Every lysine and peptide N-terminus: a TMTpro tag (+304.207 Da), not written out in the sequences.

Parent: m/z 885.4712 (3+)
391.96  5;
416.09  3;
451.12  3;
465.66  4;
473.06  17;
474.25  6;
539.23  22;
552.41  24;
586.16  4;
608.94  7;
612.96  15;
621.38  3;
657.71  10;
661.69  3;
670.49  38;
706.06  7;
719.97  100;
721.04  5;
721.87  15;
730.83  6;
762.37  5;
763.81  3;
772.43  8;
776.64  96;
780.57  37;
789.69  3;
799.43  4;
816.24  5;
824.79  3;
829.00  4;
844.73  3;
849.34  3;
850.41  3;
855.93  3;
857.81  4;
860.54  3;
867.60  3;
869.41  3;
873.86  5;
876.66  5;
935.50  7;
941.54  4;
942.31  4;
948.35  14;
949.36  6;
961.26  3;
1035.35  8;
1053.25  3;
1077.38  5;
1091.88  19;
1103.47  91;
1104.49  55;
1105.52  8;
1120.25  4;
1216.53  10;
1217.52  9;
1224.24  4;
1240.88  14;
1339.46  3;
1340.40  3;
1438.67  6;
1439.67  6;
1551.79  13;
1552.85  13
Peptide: TLNESVEFDVLPAYDALGQLR
Reliability: 99%
Other contenders: -
Formula: C113[13C]7H189N27[15N]2O38 | Monoisotopic mass: 2653.3924 Da | Precursor mass error: -0.2 ppm | Cleavages seen: 14 of 20 | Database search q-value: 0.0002 | Taxon: Mus musculus | Neutral mass: 2653.392 Da
Identified fragments: 416.09 is y3 | 473.06 is y4 | 474.25 is y4 iso1 | 539.23 is b7^2 | 552.41 is y10^2 | 586.16 is y5 | 608.94 is y11^2 | 612.96 is b8^2 | 670.49 is b9^2 | 719.97 is b10^2 | 762.37 is b4 | 772.43 is y7 | 776.64 is b11^2 | 780.57 is y14-18^2 | 849.34 is b5 | 860.54 is b13^2 | 935.50 is y8 | 948.35 is b6 | 949.36 is b6 iso1 | 1035.35 is b16^2 | 1077.38 is b7 | 1091.88 is b17^2 | 1103.47 is y10 | 1104.49 is y10 iso1 | 1120.25 is b18^2 | 1216.53 is y11 | 1217.52 is y11 iso1 | 1240.88 is b20^2 | 1339.46 is b9 | 1438.67 is b10 | 1439.67 is b10 iso1 | 1551.79 is b11 | 1552.85 is b11 iso1

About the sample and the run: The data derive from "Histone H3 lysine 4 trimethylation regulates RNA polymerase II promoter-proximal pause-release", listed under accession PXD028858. The sample was taken from Mus musculus. The peptides result from digestion with trypsin. Fragment spectra were generated by CID and measured on Orbitrap Fusion Lumos. MS2 resolution: low (0.5 m/z tolerance).